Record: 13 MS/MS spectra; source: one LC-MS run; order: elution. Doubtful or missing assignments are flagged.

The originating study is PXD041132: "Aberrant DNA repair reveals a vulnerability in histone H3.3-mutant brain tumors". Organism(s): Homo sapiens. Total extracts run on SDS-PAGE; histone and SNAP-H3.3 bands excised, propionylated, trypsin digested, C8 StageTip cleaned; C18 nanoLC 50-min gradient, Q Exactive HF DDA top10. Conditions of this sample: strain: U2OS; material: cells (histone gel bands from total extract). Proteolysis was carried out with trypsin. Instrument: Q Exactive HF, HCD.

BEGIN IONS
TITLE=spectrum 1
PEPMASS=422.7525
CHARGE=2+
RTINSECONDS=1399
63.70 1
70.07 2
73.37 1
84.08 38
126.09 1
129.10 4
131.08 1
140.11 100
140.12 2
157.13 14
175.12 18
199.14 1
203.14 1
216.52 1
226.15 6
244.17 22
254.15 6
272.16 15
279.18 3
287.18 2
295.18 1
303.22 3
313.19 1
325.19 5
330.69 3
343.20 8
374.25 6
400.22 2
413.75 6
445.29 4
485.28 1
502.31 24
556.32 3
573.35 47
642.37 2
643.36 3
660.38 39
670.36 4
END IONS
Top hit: K(prop)SAGAAKR, probability 70%; else (prop)-KSAGAAKR, probability 20%
Protein match: Histone H1.4 (H1-4, P10412)
Peak identities, taking the likeliest candidate: 84.08 -> K-NH3 immonium, 157.13 -> a1, 175.12 -> y1, 244.17 -> a2, 254.15 -> b2-H2O, 272.16 -> b2, 287.18 -> y6++, 303.22 -> y2, 325.19 -> b3-H2O, 330.69 -> y7++, 343.20 -> b3, 374.25 -> y3, 400.22 -> b4, 413.75 -> precursor-H2O++, 445.29 -> y4, 485.28 -> y5-NH3, 502.31 -> y5, 556.32 -> y6-NH3, 573.35 -> y6, 642.37 -> y7-H2O, 643.36 -> y7-NH3, 660.38 -> y7

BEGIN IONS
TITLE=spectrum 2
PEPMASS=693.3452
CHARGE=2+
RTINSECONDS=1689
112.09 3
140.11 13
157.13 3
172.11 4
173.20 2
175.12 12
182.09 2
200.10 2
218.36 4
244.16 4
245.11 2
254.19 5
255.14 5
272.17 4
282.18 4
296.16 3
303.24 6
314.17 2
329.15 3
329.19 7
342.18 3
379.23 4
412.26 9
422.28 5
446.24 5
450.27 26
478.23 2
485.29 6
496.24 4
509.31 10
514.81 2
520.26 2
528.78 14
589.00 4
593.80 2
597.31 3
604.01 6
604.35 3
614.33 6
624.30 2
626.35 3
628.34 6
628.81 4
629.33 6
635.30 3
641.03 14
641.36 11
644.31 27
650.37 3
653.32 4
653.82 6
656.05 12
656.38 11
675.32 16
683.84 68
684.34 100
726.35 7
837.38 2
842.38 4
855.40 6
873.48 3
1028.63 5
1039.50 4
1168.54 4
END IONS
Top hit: QAEK(prop)EEERGPR via the M+1 peak, probability 90%
Bonds covered: 8 of 10; Protein match: Polyribonucleotide 5'-hydroxyl-kinase Clp1 (CLP1, Q92989); Order not fixed by the main ion series: K4-E6
Peak identities: 112.09 -> R-NH3 immonium, 172.11 -> a2, 175.12 -> y1, 182.09 -> b2-H2O, 200.10 -> b2, 255.14 -> y2-NH3, 272.17 -> y2, 296.16 -> int. EK(prop)-H2O, 314.17 -> int. EK(prop), 329.15 -> b3, 329.19 -> y3, 485.29 -> y4, 496.24 -> b4-NH3, 520.26 -> y8-NH3++, 528.78 -> y8++, 597.31 -> y5-NH3, 614.33 -> y5, 624.30 -> b5-H2O, 628.81 -> y10++, 683.84 -> precursor-H2O++, 684.34 -> precursor-NH3++, 726.35 -> y6-NH3, 855.40 -> y7-NH3, 1039.50 -> y8-NH3, 1168.54 -> y9-NH3

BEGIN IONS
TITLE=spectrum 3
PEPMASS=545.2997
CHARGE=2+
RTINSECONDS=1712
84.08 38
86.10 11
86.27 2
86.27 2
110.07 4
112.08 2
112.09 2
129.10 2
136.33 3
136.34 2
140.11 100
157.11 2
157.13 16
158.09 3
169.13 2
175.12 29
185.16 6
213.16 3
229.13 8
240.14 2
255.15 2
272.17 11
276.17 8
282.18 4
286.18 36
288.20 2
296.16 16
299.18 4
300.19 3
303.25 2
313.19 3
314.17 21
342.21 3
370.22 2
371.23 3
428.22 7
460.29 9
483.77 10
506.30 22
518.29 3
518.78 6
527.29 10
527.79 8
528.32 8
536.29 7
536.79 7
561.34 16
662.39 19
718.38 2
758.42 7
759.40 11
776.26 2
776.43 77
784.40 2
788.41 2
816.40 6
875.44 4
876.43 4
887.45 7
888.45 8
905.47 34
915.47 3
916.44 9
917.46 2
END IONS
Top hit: K(prop)ENTTK(prop)TR, probability 85%; else something unlisted, probability 15%
Bonds covered: 7 of 7; Protein match: Protein CMSS1 (CMSS1, Q9BQ75); Order not fixed by the main ion series: none
Peak identities: 112.09 -> R-NH3 immonium, 157.11 -> y1-H2O, 157.13 -> a1, 158.09 -> y1-NH3, 175.12 -> y1, 276.17 -> y2, 286.18 -> a2, 296.16 -> b2-H2O, 314.17 -> b2, 428.22 -> b3, 460.29 -> y3, 536.29 -> precursor-H2O++, 536.79 -> precursor-NH3++, 561.34 -> y4, 662.39 -> y5, 758.42 -> y6-H2O, 759.40 -> y6-NH3, 776.43 -> y6, 887.45 -> y7-H2O, 888.45 -> y7-NH3, 905.47 -> y7

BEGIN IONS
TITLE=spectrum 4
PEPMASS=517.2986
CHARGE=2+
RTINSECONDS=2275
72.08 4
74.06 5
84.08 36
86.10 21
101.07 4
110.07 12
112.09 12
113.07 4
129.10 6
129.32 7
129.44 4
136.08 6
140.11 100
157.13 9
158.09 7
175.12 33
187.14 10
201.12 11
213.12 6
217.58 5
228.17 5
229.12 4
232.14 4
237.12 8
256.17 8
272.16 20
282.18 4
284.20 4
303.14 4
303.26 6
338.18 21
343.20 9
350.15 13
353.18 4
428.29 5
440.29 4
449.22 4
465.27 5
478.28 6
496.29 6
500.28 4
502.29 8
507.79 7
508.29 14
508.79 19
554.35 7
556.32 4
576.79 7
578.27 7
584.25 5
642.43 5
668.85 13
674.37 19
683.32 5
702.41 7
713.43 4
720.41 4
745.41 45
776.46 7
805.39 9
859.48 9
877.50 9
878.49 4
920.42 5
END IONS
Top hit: SK(prop)AGRVFGR, probability 90%
Bonds covered: 5 of 8; Protein match: Argininosuccinate lyase (ASL, P04424); Order not fixed by the main ion series: S1-K2, G4-R5, V6-F7
Peak identities: 72.08 -> V immonium, 112.09 -> R-NH3 immonium, 158.09 -> y1-NH3, 175.12 -> y1, 232.14 -> y2, 272.16 -> b2, 343.20 -> b3, 465.27 -> y8-NH3++, 478.28 -> y4, 508.29 -> precursor-H2O++, 508.79 -> precursor-NH3++, 556.32 -> b5, 674.37 -> y6-NH3, 745.41 -> y7-NH3, 859.48 -> b8

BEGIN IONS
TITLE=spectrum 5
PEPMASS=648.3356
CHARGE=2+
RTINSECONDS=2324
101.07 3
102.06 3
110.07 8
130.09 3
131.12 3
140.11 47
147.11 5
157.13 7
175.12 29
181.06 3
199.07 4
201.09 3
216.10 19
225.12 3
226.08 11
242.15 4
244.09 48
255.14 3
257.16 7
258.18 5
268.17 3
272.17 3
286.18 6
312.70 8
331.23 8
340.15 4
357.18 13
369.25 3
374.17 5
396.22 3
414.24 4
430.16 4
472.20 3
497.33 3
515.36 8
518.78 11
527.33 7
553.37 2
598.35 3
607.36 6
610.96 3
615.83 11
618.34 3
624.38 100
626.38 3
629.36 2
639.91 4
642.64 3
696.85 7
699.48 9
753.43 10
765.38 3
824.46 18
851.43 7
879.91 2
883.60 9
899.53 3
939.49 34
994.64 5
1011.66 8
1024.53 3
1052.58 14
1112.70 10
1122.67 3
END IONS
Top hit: NEIDAEPPAK(prop)R, probability 90%
Bonds covered: 7 of 10; Protein match: Ribosome biogenesis protein BRX1 homolog (BRIX1, Q8TDN6); Order not fixed by the main ion series: N1-E2, P8-K10
Peak identities: 102.06 -> E immonium, 175.12 -> y1, 201.09 -> int. AE, 216.10 -> a2, 226.08 -> b2-H2O, 244.09 -> b2, 312.70 -> y5++, 340.15 -> b3-NH3, 357.18 -> b3, 472.20 -> b4, 527.33 -> y4, 607.36 -> y5-NH3, 624.38 -> y5, 753.43 -> y6, 824.46 -> y7, 939.49 -> y8, 1052.58 -> y9

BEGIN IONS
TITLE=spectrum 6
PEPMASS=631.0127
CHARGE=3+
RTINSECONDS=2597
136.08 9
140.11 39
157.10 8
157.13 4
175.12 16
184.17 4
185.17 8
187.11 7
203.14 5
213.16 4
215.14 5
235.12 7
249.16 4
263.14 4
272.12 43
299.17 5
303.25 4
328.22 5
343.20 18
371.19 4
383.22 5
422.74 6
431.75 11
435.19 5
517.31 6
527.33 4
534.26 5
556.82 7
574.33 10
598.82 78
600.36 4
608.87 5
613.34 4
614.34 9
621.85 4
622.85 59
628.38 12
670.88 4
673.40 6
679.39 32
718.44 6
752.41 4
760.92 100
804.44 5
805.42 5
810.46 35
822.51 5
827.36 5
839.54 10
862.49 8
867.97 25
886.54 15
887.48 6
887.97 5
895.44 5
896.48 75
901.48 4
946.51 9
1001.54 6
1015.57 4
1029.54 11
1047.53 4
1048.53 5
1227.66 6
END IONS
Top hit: VGDVYIPREPHTK(prop)APR, probability 85%; else something unlisted, probability 15%
Bonds covered: 11 of 15; Protein match: Serine/arginine-rich splicing factor 8 (SRSF8, Q9BRL6); Order not fixed by the main ion series: P7-E9, K13-P15
Peak identities: 136.08 -> Y immonium, 157.10 -> b2, 175.12 -> y1, 235.12 -> int. PH, 263.14 -> int. VY, 272.12 -> b3, 343.20 -> a4, 371.19 -> b4, 383.22 -> y6++, 422.74 -> y7-H2O++, 431.75 -> y7++, 435.19 -> int. GDVY, 527.33 -> y4, 534.26 -> b5, 614.34 -> y10-NH3++, 622.85 -> y10++, 628.38 -> y5, 670.88 -> y11-NH3++, 679.39 -> y11++, 752.41 -> y12-NH3++, 760.92 -> y12++, 810.46 -> y13++, 862.49 -> y7, 867.97 -> y14++, 887.48 -> y15-H2O++, 887.97 -> y15-NH3++, 896.48 -> y15++, 1001.54 -> a9, 1029.54 -> b9, 1227.66 -> y10-NH3

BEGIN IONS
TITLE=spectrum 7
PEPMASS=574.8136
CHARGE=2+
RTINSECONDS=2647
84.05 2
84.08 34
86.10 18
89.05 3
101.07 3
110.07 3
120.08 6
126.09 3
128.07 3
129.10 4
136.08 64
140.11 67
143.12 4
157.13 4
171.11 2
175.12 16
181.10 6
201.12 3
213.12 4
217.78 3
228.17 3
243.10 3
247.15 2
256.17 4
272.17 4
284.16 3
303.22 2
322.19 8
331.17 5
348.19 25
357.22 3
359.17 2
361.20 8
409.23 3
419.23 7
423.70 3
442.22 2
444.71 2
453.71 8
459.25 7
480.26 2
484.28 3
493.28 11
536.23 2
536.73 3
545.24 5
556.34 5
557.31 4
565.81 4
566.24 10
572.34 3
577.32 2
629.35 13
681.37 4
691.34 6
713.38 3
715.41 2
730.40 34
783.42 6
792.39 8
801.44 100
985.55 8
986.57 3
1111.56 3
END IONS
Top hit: YK(prop)ATGLHFR, probability 90%
Bonds covered: 8 of 8; Protein match: Ras GTPase-activating-like protein IQGAP1 (IQGAP1, P46940); Order not fixed by the main ion series: none
Peak identities: 86.10 -> L/I immonium, 110.07 -> H immonium, 120.08 -> F immonium, 136.08 -> Y immonium, 143.12 -> int. GL-CO, 171.11 -> int. GL, 175.12 -> y1, 228.17 -> int. K(prop)A-CO, 256.17 -> int. K(prop)A, 322.19 -> y2, 331.17 -> b2-NH3, 348.19 -> b2, 357.22 -> int. K(prop)AT, 419.23 -> b3, 442.22 -> y3-NH3, 459.25 -> y3, 484.28 -> y8-H2O++, 493.28 -> y8++, 565.81 -> precursor-H2O++, 572.34 -> y4, 629.35 -> y5, 730.40 -> y6, 783.42 -> y7-H2O, 801.44 -> y7, 985.55 -> y8

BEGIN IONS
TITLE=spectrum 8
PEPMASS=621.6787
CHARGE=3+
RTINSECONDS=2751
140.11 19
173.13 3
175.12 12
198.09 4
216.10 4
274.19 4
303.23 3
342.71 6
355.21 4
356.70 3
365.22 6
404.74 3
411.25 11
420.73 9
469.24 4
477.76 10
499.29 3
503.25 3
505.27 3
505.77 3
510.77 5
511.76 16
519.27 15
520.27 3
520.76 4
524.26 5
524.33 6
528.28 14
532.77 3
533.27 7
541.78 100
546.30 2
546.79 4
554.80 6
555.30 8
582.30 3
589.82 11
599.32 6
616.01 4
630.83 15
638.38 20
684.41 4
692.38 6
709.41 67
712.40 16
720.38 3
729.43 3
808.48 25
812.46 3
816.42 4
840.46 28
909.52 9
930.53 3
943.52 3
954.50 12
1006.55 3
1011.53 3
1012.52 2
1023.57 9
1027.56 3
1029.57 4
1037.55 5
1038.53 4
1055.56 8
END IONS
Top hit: (prop)-KERELQNTVANLHVR, probability 55%; else K(prop)ERELQNTVANLHVR, probability 35%
Protein match: Secretory carrier-associated membrane protein 2 (SCAMP2, O15127)
Peak identities, taking the likeliest candidate: 175.12 -> y1, 198.09 -> int. NT-H2O, 216.10 -> int. NT, 274.19 -> y2, 355.21 -> y6++, 356.70 -> b5++, 404.74 -> y7++, 411.25 -> y3, 420.73 -> b6++, 469.24 -> b7-NH3++, 477.76 -> b7++, 519.27 -> b8-H2O++, 524.33 -> y4, 528.28 -> b8++, 599.32 -> b4, 616.01 -> precursor-NH3+++, 638.38 -> y5, 684.41 -> a5, 692.38 -> y6-NH3, 709.41 -> y6, 712.40 -> b5, 808.48 -> y7, 812.46 -> a6, 840.46 -> b6, 909.52 -> y8, 954.50 -> b7, 1006.55 -> y9-NH3, 1023.57 -> y9, 1027.56 -> a8, 1037.55 -> b8-H2O, 1038.53 -> b8-NH3, 1055.56 -> b8

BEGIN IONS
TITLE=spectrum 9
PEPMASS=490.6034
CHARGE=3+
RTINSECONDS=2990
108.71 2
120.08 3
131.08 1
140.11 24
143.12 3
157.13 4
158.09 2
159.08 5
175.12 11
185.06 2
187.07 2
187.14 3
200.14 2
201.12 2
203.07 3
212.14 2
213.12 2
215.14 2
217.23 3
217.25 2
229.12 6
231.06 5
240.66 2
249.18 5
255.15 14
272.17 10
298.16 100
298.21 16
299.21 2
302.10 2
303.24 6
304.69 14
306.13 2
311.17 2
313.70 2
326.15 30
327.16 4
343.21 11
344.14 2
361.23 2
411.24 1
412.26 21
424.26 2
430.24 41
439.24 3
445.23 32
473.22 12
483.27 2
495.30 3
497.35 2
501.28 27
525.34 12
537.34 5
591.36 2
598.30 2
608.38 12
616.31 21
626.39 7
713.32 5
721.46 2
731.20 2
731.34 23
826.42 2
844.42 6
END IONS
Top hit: LK(prop)NITLDDASAPR, probability 90%
Bonds covered: 11 of 12; Protein match: Cold shock domain-containing protein E1 (CSDE1, O75534); Order not fixed by the main ion series: L1-K2
Peak identities: 131.08 -> int. AS-CO, 158.09 -> y1-NH3, 159.08 -> int. AS, 175.12 -> y1, 187.07 -> int. DA, 187.14 -> int. IT-CO, 201.12 -> int. LD-CO, 203.07 -> int. DD-CO, 215.14 -> int. IT, 229.12 -> int. LD, 231.06 -> int. DD, 255.15 -> y2-NH3, 272.17 -> y2, 298.21 -> b2, 302.10 -> int. DDA, 304.69 -> b5-H2O++, 313.70 -> b5++, 343.21 -> y3, 344.14 -> int. LDD, 361.23 -> b6-H2O++, 412.26 -> b3, 430.24 -> y4, 483.27 -> y5-H2O, 501.28 -> y5, 525.34 -> b4, 598.30 -> y6-H2O, 608.38 -> b5-H2O, 616.31 -> y6, 626.39 -> b5, 713.32 -> y7-H2O, 721.46 -> b6-H2O, 731.34 -> y7, 844.42 -> y8

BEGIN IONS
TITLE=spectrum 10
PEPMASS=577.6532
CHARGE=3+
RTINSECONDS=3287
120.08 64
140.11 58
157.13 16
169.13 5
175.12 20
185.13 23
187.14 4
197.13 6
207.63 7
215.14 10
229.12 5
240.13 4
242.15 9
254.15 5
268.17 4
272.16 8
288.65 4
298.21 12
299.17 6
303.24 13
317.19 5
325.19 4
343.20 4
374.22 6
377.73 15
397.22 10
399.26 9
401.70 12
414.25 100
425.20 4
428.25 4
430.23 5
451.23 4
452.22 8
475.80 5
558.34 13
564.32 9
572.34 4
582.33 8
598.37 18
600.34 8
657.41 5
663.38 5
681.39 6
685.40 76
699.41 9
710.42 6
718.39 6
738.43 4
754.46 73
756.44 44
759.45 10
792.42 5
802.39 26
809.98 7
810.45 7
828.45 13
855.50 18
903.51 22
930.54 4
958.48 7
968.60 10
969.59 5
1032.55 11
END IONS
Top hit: STGK(prop)GIVEFASK(prop)PAAR, probability 85%; else something unlisted, probability 15%
Bonds covered: 10 of 15; Protein match: Splicing factor, proline- and glutamine-rich (SFPQ, P23246); Order not fixed by the main ion series: S1-K4, G5-I6
Peak identities: 120.08 -> F immonium, 175.12 -> y1, 207.63 -> y4++, 229.12 -> int. VE, 240.13 -> int. PAA, 242.15 -> int. GK(prop), 254.15 -> int. SK(prop)-H2O, 272.16 -> int. SK(prop), 299.17 -> int. GK(prop)G, 317.19 -> y3, 343.20 -> y6++, 397.22 -> y4-NH3, 414.25 -> y4, 430.23 -> b4, 572.34 -> a6, 582.33 -> b6-H2O, 598.37 -> y5, 600.34 -> b6, 681.39 -> b7-H2O, 685.40 -> y6, 738.43 -> y7-H2O, 756.44 -> y7, 828.45 -> b8, 903.51 -> y8, 1032.55 -> y9

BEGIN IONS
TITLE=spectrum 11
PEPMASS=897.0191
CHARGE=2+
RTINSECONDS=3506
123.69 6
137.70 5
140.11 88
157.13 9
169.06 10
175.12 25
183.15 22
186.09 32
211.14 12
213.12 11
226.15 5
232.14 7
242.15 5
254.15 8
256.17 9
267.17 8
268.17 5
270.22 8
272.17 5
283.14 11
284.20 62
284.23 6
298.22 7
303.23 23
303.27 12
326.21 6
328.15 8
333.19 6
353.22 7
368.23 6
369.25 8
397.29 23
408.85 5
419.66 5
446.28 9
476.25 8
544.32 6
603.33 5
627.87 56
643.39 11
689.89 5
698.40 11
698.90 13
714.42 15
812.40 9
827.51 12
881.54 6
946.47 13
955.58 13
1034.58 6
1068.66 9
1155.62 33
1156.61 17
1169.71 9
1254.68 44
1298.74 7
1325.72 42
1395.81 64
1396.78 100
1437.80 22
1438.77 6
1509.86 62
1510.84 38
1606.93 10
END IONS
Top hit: GQPLPETLQLAVQGK(prop)R via the M+2 peak, probability 90%
Bonds covered: 12 of 15; Protein match: SWI/SNF-related matrix-associated actin-dependent regulator of chromatin subfamily A member 2 (SMARCA2, P51531); Order not fixed by the main ion series: G1-Q2, Q13-K15
Peak identities: 169.06 -> b2-NH3, 175.12 -> y1, 186.09 -> b2, 283.14 -> b3, 284.20 -> int. LAV, 328.15 -> int. PET, 476.25 -> b5-NH3, 544.32 -> y4, 643.39 -> y5, 689.89 -> y12-NH3++, 698.40 -> y12++, 698.90 -> y12++ iso1, 714.42 -> y6, 827.51 -> y7, 955.58 -> y8, 1068.66 -> y9, 1169.71 -> y10, 1298.74 -> y11, 1395.81 -> y12

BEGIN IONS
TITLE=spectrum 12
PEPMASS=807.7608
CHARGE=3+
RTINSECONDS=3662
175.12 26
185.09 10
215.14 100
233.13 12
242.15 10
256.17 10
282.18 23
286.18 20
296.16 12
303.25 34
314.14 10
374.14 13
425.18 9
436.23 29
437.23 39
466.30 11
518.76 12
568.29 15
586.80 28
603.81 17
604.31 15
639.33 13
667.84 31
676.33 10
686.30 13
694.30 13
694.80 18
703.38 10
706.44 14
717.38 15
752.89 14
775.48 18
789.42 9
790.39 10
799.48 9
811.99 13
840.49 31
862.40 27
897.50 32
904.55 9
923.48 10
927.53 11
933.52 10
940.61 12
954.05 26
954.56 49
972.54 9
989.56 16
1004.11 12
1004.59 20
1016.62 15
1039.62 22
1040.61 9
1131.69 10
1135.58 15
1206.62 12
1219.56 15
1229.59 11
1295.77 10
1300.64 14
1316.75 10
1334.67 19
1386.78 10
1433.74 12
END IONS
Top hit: TK(prop)AIEHADGGVAAGVAVLDNPYPV via the M+1 peak, probability 40%; else something unlisted, probability 60%
Peak identities: 215.14 -> y2, 242.15 -> int. VAA, 286.18 -> b2, 518.76 -> b10++, 568.29 -> b11++, 603.81 -> b12++, 639.33 -> b13++, 667.84 -> b14++, 717.38 -> b15++, 752.89 -> b16++, 789.42 -> b7-H2O, 1135.58 -> b11, 1206.62 -> b12, 1334.67 -> b14, 1433.74 -> b15

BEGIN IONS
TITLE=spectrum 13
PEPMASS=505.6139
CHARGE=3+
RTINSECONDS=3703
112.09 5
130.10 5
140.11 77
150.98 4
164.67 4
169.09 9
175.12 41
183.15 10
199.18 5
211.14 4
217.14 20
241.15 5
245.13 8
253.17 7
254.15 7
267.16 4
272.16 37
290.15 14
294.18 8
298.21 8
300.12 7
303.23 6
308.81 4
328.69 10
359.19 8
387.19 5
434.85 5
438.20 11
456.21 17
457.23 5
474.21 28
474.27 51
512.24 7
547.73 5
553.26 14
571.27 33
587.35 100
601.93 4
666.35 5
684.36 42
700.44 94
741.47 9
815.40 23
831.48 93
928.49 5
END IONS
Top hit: SK(prop)SDPIMLLK(prop)DR, probability 65%; else something unlisted, probability 35%
Peak identities: 112.09 -> R-NH3 immonium, 175.12 -> y1, 183.15 -> int. PI-CO, 211.14 -> int. PI, 217.14 -> int. IM-CO, 245.13 -> int. IM, 254.15 -> b2-H2O, 272.16 -> b2, 290.15 -> y2, 294.18 -> y4++, 298.21 -> int. LK(prop), 300.12 -> int. SDP, 359.19 -> b3, 387.19 -> int. K(prop)SD, 456.21 -> b4-H2O, 474.27 -> y3, 553.26 -> b5-H2O, 571.27 -> b5, 587.35 -> y4, 666.35 -> b6-H2O, 684.36 -> b6, 700.44 -> y5, 815.40 -> b7, 831.48 -> y6, 928.49 -> b8